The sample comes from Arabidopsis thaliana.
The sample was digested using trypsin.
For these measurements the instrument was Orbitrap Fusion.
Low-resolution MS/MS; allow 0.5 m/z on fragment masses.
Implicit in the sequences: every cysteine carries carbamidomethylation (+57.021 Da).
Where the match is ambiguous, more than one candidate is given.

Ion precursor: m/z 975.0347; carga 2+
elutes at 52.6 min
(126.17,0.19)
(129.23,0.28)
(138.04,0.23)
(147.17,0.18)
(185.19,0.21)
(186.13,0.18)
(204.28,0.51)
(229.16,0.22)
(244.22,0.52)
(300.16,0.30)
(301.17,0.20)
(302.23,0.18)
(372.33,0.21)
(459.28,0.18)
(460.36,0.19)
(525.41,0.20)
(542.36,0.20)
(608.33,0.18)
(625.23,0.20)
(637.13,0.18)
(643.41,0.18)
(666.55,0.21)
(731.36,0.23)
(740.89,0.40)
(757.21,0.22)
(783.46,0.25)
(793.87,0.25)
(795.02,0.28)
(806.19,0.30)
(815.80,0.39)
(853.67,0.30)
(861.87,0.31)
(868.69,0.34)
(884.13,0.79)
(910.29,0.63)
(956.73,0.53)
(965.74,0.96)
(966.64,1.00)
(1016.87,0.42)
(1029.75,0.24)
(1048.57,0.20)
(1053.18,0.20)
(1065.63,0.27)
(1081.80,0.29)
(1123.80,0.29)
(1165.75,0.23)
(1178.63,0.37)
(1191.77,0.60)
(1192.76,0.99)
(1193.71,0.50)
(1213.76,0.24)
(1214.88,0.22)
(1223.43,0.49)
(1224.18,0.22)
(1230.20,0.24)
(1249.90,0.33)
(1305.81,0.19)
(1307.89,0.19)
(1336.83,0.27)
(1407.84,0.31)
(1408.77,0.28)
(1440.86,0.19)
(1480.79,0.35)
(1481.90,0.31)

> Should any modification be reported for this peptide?
No, nothing to report.

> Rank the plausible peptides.
VNSAGIASALIQHEWKPK - 0.99

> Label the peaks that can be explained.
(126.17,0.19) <?>
(129.23,0.28) <y1-H2O>
(138.04,0.23) <?>
(147.17,0.18) <y1>
(185.19,0.21) <?>
(186.13,0.18) <?>
(204.28,0.51) <?>
(229.16,0.22) <?>
(244.22,0.52) <y2>
(300.16,0.30) <?>
(301.17,0.20) <?>
(302.23,0.18) <?>
(372.33,0.21) <y3 or b4>
(459.28,0.18) <?>
(460.36,0.19) <?>
(525.41,0.20) <b6-NH3>
(542.36,0.20) <b6>
(608.33,0.18) <?>
(625.23,0.20) <?>
(637.13,0.18) <?>
(643.41,0.18) <?>
(666.55,0.21) <?>
(731.36,0.23) <?>
(740.89,0.40) <?>
(757.21,0.22) <?>
(783.46,0.25) <?>
(793.87,0.25) <?>
(795.02,0.28) <?>
(806.19,0.30) <?>
(815.80,0.39) <?>
(853.67,0.30) <b16^2+>
(861.87,0.31) <?>
(868.69,0.34) <y16^2+>
(884.13,0.79) <?>
(910.29,0.63) <?>
(956.73,0.53) <?>
(965.74,0.96) <prec-H2O^2+>
(966.64,1.00) <?>
(1016.87,0.42) <?>
(1029.75,0.24) <?>
(1048.57,0.20) <y8-NH3>
(1053.18,0.20) <?>
(1065.63,0.27) <y8>
(1081.80,0.29) <?>
(1123.80,0.29) <?>
(1165.75,0.23) <?>
(1178.63,0.37) <y9>
(1191.77,0.60) <?>
(1192.76,0.99) <?>
(1193.71,0.50) <?>
(1213.76,0.24) <?>
(1214.88,0.22) <?>
(1223.43,0.49) <?>
(1224.18,0.22) <?>
(1230.20,0.24) <?>
(1249.90,0.33) <y10>
(1305.81,0.19) <?>
(1307.89,0.19) <?>
(1336.83,0.27) <y11>
(1407.84,0.31) <y12>
(1408.77,0.28) <y12 M+1>
(1440.86,0.19) <?>
(1480.79,0.35) <?>
(1481.90,0.31) <?>